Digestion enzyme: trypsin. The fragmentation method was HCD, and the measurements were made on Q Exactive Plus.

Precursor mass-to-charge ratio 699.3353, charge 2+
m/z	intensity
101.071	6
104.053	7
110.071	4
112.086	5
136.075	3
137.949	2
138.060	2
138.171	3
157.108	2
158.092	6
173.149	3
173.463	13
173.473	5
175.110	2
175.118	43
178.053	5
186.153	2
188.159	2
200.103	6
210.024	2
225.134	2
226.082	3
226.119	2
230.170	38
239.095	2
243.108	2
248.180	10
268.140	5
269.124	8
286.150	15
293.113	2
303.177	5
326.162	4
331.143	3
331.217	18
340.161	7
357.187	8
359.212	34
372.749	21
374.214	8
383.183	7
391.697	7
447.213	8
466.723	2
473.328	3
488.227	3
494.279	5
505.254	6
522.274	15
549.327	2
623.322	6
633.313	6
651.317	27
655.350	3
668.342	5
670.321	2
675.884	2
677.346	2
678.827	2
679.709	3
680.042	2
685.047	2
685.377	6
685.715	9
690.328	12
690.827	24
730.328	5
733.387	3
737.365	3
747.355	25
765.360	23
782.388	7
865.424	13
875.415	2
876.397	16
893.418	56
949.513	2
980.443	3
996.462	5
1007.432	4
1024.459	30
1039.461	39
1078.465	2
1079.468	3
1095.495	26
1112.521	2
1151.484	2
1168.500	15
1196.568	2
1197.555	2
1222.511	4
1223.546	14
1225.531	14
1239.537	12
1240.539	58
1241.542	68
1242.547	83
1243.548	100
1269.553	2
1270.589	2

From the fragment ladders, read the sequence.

For precursor m/z 699.3353 and charge 2+: neutral mass 1396.656 Da.

y series from the C-terminal end, starting value H2O + H+ (19.018):
y1 175.118: +156.100 = R
y2 303.177: +128.059 = Q
y3 374.214: +71.037 = A
y4 505.254: +131.040 = M
y5 633.313: +128.059 = Q
y6 747.355: +114.042 = N
y7 876.397: +129.042 = E
y8 1039.461: +163.064 = Y
Between the last y ion and the whole peptide (MH+): 358.20 = E with the terminal +229.16

For the b series, read from the N-terminus and start from a proton (1.007):
b1 359.212: +358.205 = E with the terminal +229.16
b2 522.274: +163.062 = Y
b3 651.317: +129.043 = E
b4 765.360: +114.043 = N
b5 893.418: +128.058 = Q
b6 1024.459: +131.041 = M
b7 1095.495: +71.036 = A
b8 1223.546: +128.051 = Q
Subtract the last b ion from the whole peptide (MH+, less water): 156.11 = R

Spectrum assigned to (tmt)-EYENQMAQR (calc. 1396.661 Da).

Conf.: 0.99
Peaks accounted for:
ion	m/z
y1	175.118
y2	303.177
y3	374.214
y4	505.254
y5	633.313
y6	747.355
y7	876.397
y8	1039.461
b1	359.212
b2	522.274
b3	651.317
b4	765.360
b5	893.418
b6	1024.459
b7	1095.495
b8	1223.546
y1-H2O	157.108
y1-NH3	158.092
y2-NH3	286.150
y3-NH3	357.187
y4-NH3	488.227
y6-NH3	730.328
b5-H2O	875.415
b6-NH3	1007.432
b7-NH3	1078.465
a1	331.217
a2	494.279
a3	623.322
a4	737.365
a5	865.424
a6	996.462
prec-H2O^2	690.328
prec-NH3^2	690.827
internal AQ	200.103
internal NQ	243.108
internal YE	293.113
internal QMA	331.143
Q immonium	101.071
M immonium	104.053
R-NH3 immonium	112.086
Y immonium	136.075
tag ion	230.170
b7-NH3 M+1	1079.468